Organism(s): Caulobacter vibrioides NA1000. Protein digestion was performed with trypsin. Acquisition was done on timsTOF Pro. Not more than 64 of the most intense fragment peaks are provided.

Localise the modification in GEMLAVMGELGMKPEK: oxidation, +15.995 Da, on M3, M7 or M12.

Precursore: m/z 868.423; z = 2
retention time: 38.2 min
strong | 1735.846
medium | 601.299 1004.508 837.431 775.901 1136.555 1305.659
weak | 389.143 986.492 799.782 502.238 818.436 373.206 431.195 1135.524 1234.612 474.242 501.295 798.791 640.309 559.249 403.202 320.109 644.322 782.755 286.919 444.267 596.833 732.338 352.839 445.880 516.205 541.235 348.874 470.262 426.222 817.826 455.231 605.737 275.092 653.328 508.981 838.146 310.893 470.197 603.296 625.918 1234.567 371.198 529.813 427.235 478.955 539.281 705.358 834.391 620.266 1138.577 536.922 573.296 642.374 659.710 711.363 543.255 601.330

Result: site M12, GEMLAVMGELGM[+15.9949]KPEK. M12 fits y8²⁺ at 474.242, y7 at 818.436 and y9 at 1004.508; the alternative, M7, fails to. The ions y7 at 818.436, y9 at 1004.508 and y12 at 1305.659 fit M12 and not M3.

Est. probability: 99%
Fragment assignments:
373.206 → y3
403.202 → a4
431.195 → b4
474.242 → y8²⁺
501.295 → y4
601.299 → b6
644.322 → y12-H2O²⁺
653.328 → y12²⁺
705.358 → y6
732.338 → b7
818.436 → y7
986.492 → y9-H2O
1004.508 → y9
1234.612 → y11
1305.659 → y12
1735.846 → prec